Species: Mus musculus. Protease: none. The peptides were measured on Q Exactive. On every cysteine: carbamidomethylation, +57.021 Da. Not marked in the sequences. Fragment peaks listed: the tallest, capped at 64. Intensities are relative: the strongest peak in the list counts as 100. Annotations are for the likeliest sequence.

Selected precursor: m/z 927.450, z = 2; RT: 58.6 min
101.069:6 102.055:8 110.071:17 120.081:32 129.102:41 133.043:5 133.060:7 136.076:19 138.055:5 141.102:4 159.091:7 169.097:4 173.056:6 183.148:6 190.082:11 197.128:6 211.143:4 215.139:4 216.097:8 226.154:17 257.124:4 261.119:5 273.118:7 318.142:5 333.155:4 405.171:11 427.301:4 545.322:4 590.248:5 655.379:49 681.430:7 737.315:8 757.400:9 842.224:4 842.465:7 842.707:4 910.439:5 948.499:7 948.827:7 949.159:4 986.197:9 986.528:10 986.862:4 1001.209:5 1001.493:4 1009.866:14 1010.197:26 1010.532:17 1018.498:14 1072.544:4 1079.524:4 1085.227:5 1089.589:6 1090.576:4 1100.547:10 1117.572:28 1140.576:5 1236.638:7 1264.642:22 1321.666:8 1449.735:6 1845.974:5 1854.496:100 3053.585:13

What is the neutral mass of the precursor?
1852.885 Da, i.e. (m/z − 1.00728) × 2.

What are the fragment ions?
y1 +N: 133.060
y2 +G: 190.082
y3 +A: 261.119
y4 +G: 318.142
y5 +S: 405.171
y7 +GQ: 590.248
y8 +F: 737.315
b4: 545.322
b6 +PD: 757.400
b8 +NF: 1018.498
b9 +V: 1117.572
b10 +F: 1264.642
b11 +G: 1321.666
b12 +Q: 1449.735
y2-NH3: 173.056
b8-NH3: 1001.493
b9-NH3: 1100.547
a1: 101.069
int(SGA): 216.097
int(GQS): 273.118
int(FGQ): 333.155
immonium F: 120.081

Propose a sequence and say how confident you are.
QIFRPDNFVFGQSGAGN
Certainty: 99%